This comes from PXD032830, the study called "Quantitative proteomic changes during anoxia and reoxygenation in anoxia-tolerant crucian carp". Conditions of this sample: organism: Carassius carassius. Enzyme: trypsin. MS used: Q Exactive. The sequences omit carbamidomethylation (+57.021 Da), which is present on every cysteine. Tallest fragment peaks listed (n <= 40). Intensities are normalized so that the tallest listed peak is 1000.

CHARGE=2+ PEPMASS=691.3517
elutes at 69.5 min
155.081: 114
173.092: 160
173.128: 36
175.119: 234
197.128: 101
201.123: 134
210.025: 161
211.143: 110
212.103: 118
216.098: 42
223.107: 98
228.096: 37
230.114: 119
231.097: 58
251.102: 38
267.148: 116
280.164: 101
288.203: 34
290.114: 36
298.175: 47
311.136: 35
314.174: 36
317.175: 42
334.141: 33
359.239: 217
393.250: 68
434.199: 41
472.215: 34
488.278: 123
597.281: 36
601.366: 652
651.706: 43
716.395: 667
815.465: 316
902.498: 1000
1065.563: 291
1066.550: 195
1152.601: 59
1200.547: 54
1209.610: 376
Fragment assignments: {"175.119": "y1", "288.203": "y2", "359.239": "y3", "488.278": "y4", "601.366": "y5", "716.395": "y6", "815.465": "y7", "902.498": "y8", "1065.563": "y9", "1152.601": "y10", "1209.610": "y11", "173.092": "b2", "230.114": "b3", "155.081": "b2-H2O", "212.103": "b3-H2O", "223.107": "SY-CO internal", "251.102": "SY internal", "314.174": "IEA internal"}
ID: ATGSYSVDIEAIR
Estimated confidence: 99%
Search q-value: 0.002
Measured neutral mass: 1380.689 Da